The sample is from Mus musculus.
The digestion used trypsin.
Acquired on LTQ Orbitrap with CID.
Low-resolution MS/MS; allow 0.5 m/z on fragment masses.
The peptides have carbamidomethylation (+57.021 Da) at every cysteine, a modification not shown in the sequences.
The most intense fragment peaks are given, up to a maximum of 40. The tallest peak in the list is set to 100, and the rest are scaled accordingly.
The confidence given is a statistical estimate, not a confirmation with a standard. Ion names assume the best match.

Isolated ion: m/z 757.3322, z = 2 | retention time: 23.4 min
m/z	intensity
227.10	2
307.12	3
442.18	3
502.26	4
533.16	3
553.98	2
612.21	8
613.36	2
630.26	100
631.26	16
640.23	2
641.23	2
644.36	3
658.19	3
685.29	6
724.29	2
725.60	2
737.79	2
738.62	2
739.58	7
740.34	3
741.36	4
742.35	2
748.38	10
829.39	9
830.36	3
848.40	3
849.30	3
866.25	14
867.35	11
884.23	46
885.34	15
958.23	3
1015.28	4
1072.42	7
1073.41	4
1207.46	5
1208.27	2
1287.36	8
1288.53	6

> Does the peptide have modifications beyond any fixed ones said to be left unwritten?
Negative.

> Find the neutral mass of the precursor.
That works out to 1512.650 Da: (m/z − 1.00728) × 2.

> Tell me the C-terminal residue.
K = lysine.

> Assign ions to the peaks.
m/z 307.12: y2+
m/z 533.16: y4+
m/z 630.26: y5+
m/z 829.39: y7+
m/z 958.23: y8+
m/z 1015.28: y9+
m/z 1072.42: y10+
m/z 644.36: y12++
m/z 227.10: b2+
m/z 442.18: b4+
m/z 685.29: b7+
m/z 884.23: b9+
m/z 1207.46: b12+
m/z 612.21: y5-H2O+
m/z 741.36: y6-NH3+
m/z 866.25: b9-H2O+
m/z 748.38: p-H2O++
m/z 613.36: y5-H2O+ M+1
m/z 631.26: y5+ M+1
m/z 742.35: y6-NH3+ M+1
m/z 830.36: y7+ M+1
m/z 885.34: b9+ M+1
m/z 1073.41: y10+ M+1
m/z 1208.27: b12+ M+1

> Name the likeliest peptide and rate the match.
PESQGGEAQPPECK (prob. 99%)

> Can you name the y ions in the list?
y2, y4, y5, y7, y8, y9, y10 and y12.

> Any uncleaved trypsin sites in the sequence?
There are none.

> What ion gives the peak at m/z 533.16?
m/z 533.16: y4+, the last 4 residues (PECK), charge 1+.

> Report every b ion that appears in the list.
b2, b4, b7, b9 and b12.